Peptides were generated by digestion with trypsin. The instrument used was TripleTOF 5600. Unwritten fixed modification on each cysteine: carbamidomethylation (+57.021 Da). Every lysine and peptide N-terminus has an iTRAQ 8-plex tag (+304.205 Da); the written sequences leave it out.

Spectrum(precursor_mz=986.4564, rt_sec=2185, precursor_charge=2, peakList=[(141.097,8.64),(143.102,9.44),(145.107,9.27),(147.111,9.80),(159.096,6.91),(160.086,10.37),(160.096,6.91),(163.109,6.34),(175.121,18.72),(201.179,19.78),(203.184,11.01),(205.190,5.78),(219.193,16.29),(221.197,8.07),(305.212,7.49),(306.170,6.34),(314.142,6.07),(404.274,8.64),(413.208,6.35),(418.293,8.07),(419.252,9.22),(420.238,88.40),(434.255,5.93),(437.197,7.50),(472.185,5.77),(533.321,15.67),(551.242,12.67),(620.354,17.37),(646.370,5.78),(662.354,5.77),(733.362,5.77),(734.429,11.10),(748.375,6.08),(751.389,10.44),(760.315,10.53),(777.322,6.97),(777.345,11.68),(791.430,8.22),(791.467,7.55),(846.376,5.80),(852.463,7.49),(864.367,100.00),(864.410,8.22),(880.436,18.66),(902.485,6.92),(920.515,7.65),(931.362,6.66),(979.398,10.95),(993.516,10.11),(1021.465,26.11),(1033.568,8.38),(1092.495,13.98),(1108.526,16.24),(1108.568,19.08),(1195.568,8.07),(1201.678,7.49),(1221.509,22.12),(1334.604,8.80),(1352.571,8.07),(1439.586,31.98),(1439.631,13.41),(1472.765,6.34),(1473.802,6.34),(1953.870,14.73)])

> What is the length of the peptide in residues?
Residue count: 14.

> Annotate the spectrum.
[(175.12, "y1"), (437.20, "y3"), (551.24, "y4"), (777.35, "y6"), (864.37, "y7"), (979.40, "y8"), (1092.50, "y9"), (1221.51, "y10"), (1352.57, "y11"), (1439.59, "y12"), (420.24, "b1"), (533.32, "b2"), (620.35, "b3"), (751.39, "b4"), (880.44, "b5"), (993.52, "b6"), (1108.57, "b7"), (1195.57, "b8"), (760.32, "y6-NH3"), (846.38, "y7-H2O"), (472.19, "PENM internal"), (305.21, "tag ion")]

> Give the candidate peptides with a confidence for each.
1. DISMEIDSPENMMR: secure, 99%